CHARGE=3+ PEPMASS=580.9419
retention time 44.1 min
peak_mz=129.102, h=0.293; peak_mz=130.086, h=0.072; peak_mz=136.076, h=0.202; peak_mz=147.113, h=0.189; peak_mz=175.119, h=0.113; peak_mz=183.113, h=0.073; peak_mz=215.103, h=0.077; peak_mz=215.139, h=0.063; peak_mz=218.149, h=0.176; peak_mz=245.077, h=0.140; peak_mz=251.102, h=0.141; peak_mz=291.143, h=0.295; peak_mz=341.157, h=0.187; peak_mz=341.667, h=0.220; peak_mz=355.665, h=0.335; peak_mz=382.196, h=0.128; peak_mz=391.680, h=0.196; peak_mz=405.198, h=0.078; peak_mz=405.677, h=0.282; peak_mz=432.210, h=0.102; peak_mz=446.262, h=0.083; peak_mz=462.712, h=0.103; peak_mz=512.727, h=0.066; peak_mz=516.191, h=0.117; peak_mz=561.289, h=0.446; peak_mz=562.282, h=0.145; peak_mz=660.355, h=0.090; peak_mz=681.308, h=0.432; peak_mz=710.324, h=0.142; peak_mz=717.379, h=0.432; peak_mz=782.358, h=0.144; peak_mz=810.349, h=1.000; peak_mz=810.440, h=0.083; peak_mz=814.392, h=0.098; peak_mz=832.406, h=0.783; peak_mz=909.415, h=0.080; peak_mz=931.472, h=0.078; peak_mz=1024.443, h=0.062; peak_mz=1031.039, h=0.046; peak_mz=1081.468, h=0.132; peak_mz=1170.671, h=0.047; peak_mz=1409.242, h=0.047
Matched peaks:
175.12 y1
681.31 y5
341.16 y5^2
909.42 y7
1024.44 y8
512.73 y8^2
814.39 y14^2
717.38 b7
832.41 b8
251.10 y4-17^2
136.08 immonium Y
Proposed peptide: LYVLGGNDLDYNNDR - 65%
Precursor neutral mass: 1739.804 Da

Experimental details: Derived from Homo sapiens. Conditions of this sample: strain: MDA-MB-231; material: cell lysate; extract: RNA pull-down with biotinylated antisense probe, on-bead tryptic digest. Cleaved with trypsin. The spectra come from Orbitrap Exploris 480, and fragmentation was by HCD.